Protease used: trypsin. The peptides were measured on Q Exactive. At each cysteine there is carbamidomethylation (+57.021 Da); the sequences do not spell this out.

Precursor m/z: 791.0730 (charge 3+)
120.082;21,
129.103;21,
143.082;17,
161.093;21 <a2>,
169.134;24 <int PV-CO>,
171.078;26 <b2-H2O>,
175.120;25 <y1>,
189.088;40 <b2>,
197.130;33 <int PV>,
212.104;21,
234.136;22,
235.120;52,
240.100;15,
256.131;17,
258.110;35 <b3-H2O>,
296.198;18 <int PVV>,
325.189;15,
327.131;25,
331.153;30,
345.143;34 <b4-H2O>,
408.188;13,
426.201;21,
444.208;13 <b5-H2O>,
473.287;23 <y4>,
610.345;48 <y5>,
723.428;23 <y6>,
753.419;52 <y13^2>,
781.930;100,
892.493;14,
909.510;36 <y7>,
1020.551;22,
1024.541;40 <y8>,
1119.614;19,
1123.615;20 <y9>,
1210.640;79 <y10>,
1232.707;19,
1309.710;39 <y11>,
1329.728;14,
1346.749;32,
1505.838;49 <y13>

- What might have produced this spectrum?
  {"STSSVSTSEPVVSVDWLHANLR": 0.99}

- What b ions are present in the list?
  b2.